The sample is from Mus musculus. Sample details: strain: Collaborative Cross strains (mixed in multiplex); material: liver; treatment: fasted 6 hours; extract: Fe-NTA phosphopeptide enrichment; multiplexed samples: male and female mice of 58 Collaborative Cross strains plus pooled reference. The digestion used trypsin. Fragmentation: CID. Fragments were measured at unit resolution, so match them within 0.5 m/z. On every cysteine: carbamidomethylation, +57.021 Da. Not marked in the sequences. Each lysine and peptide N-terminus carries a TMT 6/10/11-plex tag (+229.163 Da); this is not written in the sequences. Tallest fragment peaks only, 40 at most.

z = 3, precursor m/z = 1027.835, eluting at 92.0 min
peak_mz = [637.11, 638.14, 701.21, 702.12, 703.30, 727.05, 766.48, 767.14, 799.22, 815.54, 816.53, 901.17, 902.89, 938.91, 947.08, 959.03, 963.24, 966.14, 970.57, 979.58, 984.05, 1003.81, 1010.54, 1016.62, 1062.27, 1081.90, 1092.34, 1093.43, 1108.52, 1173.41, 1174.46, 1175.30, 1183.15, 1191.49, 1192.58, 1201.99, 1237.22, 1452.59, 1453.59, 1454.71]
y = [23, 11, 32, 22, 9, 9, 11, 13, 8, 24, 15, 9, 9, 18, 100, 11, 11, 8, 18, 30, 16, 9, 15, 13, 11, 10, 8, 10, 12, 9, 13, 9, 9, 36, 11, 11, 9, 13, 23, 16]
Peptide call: TQNQPPVLEDTPDNIETGS[+79.9663]VCTK
Probability: 45%
Close rivals: TQNQPPVLEDTPDNIETGSVCT[+79.9663]K 25%; TQNQPPVLEDTPDNIET[+79.9663]GSVCTK 20%
Protein: Solute carrier family 23 member 1 (Slc23a1, Q9Z2J0); Position in protein: 582-604; Species: Mus musculus
Interpreted peaks for the leading candidate: 637.11: y3 | 815.54: y12^2+ | 1191.49: y19^2+ | 701.21: b4 | 1452.59: b11 | 727.05: b11^2+ | 963.24: y7-98 | 1092.34: y8-98 | 938.91: y15-98^2+ | 1173.41: b19^2+ or y8-17 | 638.14: y3 isotope